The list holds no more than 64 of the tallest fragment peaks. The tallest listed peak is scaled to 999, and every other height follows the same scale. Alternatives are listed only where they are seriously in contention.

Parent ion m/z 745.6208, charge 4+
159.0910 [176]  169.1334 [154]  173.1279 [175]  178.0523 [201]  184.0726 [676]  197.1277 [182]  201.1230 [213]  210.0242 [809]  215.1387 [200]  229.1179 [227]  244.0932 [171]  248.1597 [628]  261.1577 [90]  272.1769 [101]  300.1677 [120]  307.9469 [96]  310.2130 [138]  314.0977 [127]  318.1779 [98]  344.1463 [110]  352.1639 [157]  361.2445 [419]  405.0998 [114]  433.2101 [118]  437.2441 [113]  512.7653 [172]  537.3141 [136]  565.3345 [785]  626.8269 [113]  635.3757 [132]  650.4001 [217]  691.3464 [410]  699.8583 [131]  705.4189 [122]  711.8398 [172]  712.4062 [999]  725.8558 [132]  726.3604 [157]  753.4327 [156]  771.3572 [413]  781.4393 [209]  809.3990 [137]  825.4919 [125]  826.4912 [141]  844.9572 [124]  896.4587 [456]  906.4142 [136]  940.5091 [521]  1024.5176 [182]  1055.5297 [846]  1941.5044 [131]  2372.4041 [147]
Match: KHGITIMN(deam)QIDEC(cam)VGNLDDLFGFLTK 90%; KHGITIMNQ(deam)IDEC(cam)VGNLDDLFGFLTK 5%
Modifications: deamidation on N8 and carbamidomethylation on C13
Precursor mass error: +0.8 ppm
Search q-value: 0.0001
Protein: Alpha-globin (Q91990)
Location: 59-84
Species: Salmo salar
Order taken from the database: K1-T5, I10-D11, V14-N16, G22-F23, T25-K26
Marked peaks, taking the likeliest candidate: 712.4062 [y6] | 1055.5297 [y9] | 565.3345 [y5] | 248.1597 [y2] | 940.5091 [y8] | 896.4587 [b8] | 361.2445 [y3] | 771.3572 [b13^2] | 691.3464 [b12^2] | 229.1179 [int ID] | 650.4001 [b6] | 201.1230 [int ID-CO] | 781.4393 [b7] | 215.1387 [int IT] | 197.1277 [int IT-H2O] | 1024.5176 [b9] | 512.7653 [b9^2] | 244.0932 [int N(deam)Q] | 352.1639 [int FGF] | 906.4142 [b16^2] | 537.3141 [b5] | 825.4919 [y7] | 433.2101 [int DLFG] | 626.8269 [b11^2] | 344.1463 [int LDD] | 261.1577 [int LF]

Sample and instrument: The sample was sourced from Salmo salar. Proteolysis was carried out with trypsin. Instrument used: Q Exactive.